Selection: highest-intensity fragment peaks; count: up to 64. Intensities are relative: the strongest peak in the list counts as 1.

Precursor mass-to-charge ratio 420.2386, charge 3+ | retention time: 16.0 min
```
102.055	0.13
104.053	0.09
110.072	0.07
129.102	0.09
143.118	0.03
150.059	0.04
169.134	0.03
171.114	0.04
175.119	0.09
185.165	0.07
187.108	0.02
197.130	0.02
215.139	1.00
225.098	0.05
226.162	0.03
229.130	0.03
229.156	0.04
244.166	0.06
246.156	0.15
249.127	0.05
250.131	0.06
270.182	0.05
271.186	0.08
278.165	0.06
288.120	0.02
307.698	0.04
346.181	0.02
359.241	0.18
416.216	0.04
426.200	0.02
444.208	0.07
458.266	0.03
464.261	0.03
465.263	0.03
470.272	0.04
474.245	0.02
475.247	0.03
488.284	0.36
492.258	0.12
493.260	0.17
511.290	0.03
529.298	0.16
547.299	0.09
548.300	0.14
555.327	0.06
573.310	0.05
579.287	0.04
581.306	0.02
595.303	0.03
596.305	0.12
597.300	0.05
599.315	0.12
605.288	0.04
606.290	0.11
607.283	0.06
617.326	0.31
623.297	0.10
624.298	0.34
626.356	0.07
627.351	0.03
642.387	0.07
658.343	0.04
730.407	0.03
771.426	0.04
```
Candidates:
1) IKESALEEIAR | 0.99
Chemical formula: C54H95N15O19
Theoretical neutral mass: 1257.6929 Da
Share of listed intensity explained: 33%
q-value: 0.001
Residues whose order the peaks leave open: K2-S4
Matched peaks:
175.119,y1
246.156,y2
359.241,y3
488.284,y4
617.326,y5
730.407,y6
573.310,y10^2
458.266,b4
529.298,b5
642.387,b6
771.426,b7
229.130,y2-NH3
470.272,y4-H2O
599.315,y5-H2O
511.290,b5-H2O
288.120,ESA internal
416.216,KESA internal
102.055,imm. E

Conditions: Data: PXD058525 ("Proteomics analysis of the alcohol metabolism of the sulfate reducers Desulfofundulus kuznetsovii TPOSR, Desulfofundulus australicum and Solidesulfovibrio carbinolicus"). Conditions of this sample: organism: Desulfofundulus kuznetsovii; strain: TPOSR; material: cells; genotype: wild type; treatment: electron donor: butanol; dose: 5 mM; medium: sulfate basal medium with cobalt and vitamin B12; time: mid-exponential phase; setting: 55 °C. Proteolysis was carried out with trypsin. MS2 spectra: HCD, acquired on Orbitrap Exploris 480.